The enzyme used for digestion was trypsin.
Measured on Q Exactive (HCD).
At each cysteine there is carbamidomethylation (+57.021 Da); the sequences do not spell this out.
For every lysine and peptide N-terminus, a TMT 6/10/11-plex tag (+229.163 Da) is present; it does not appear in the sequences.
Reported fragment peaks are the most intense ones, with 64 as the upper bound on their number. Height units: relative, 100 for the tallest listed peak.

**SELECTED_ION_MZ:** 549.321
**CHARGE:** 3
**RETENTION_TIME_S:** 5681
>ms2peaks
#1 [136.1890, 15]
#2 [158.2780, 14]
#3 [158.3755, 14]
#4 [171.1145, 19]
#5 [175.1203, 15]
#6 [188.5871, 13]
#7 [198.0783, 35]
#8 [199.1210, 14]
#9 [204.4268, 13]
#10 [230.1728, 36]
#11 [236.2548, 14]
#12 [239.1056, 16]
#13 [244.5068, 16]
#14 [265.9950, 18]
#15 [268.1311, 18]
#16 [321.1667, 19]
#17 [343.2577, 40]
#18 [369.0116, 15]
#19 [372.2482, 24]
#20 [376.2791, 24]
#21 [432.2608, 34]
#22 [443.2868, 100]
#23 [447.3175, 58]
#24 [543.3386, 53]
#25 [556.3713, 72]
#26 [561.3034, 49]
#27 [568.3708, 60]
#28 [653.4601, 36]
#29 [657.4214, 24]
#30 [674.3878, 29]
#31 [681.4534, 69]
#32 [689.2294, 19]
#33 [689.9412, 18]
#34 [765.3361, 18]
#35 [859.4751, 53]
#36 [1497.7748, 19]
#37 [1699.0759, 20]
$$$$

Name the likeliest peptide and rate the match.
AAAITSDLLESLGR
Chance of being right: 0.99

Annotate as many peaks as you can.
* 175.1203 = y1
* 230.1728 = cleaved tag
* 372.2482 = b2
* 432.2608 = y4
* 443.2868 = b3
* 556.3713 = b4
* 561.3034 = y5
* 657.4214 = b5
* 674.3878 = y6
* 859.4751 = b7